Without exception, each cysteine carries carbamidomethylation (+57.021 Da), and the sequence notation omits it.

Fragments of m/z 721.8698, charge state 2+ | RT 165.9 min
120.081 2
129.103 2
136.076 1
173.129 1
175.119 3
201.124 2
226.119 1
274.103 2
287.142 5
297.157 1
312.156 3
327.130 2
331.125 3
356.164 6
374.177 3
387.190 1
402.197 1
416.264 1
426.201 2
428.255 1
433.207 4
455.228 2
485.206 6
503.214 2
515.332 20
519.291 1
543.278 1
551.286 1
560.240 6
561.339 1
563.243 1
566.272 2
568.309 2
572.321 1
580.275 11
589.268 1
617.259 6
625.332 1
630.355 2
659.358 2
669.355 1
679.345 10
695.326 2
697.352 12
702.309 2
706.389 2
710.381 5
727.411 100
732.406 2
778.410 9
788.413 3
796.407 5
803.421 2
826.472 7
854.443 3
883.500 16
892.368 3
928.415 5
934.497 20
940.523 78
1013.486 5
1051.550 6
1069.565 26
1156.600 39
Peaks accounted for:
m/z 175.119: y(1) +R
m/z 416.264: y(3) +LQ
m/z 515.332: y(4) +V
m/z 630.355: y(5) +D
m/z 727.411: y(6) +P
m/z 826.472: y(7) +V
m/z 883.500: y(8) +G
m/z 940.523: y(9) +G
m/z 1069.565: y(10) +E
m/z 1156.600: y(11) +S
m/z 287.142: b(2) +[Acetyl]-MI
m/z 374.177: b(3) +S
m/z 503.214: b(4) +E
m/z 560.240: b(5) +G
m/z 617.259: b(6) +G
m/z 928.415: b(9) +VPD
m/z 710.381: y(6)-NH3
m/z 1051.550: y(10)-H2O
m/z 356.164: b(3)-H2O
m/z 485.206: b(4)-H2O
m/z 589.268: a(6)
m/z 173.129: int(IS-CO)
m/z 201.124: int(IS)
m/z 274.103: int(SEG)
m/z 312.156: int(VPD)
m/z 331.125: int(SEGG)
m/z 387.190: int(ISEG)
Peptide: [Acetyl]-MISEGGVPDVLQR (0.99)
Elemental formula: C61H103N17O21S
Calculated monoisotopic mass: 1441.7235 Da
Matched intensity: 74%
Cleavages seen: 10 of 12
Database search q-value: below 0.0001
Protein: CCT-beta (BN1205_103530, A0A125YLE5)
Neutral mass: 1441.725 Da

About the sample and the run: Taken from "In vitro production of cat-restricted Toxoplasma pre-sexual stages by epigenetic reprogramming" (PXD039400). Species listed for the study: Homo sapiens and Toxoplasma gondii RH. Recorded for this sample: strain: RH AP2XII-1 mAID / AP2XI-2 mAID; material: infected human foreskin fibroblast cells; genotype: AP2XII-1 and AP2XI-2 conditional double knockdown (auxin-inducible degron); treatment: indole-3-acetic acid (AP2 depletion); time: 48 h; medium: DMEM with 10% fetal bovine serum. Digestion enzyme: trypsin. The mass spectrometer used for acquisition was Q Exactive HF.